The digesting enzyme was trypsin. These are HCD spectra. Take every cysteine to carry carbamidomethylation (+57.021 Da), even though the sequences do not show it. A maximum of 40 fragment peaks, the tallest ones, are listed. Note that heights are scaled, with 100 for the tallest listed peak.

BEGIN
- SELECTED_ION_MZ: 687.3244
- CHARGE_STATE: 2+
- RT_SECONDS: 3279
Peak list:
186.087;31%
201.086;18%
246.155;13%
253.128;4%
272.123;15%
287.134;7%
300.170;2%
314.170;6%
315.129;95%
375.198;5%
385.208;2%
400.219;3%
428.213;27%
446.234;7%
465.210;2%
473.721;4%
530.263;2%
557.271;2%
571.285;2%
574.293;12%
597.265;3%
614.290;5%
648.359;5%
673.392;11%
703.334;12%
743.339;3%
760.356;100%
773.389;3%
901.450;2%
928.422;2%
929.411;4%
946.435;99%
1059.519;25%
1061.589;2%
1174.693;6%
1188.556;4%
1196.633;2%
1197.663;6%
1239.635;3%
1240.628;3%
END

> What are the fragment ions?
246.155 (y2), 375.198 (y3), 446.234 (y4), 574.293 (y5), 703.334 (y6), 760.356 (y7), 946.435 (y8), 473.721 (y8(2+)), 1059.519 (y9), 530.263 (y9(2+)), 1188.556 (y10), 186.087 (b2), 315.129 (b3), 428.213 (b4), 614.290 (b5), 557.271 (y5-NH3), 929.411 (y8-NH3), 465.210 (y8-NH3(2+)), 287.134 (a3), 400.219 (a4), 201.086 (internal AE), 272.123 (internal AEA), 300.170 (internal LW), 314.170 (internal AEL)

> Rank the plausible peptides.
(carb)-AAELWGEQAEAR (99%)

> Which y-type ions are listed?
y2, y3, y4, y5, y6, y7, y8, y9 and y10.

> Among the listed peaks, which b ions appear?
b2, b3, b4 and b5.

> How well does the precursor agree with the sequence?
The m/z should be 687.3258 in theory, so the error is -2.1 ppm.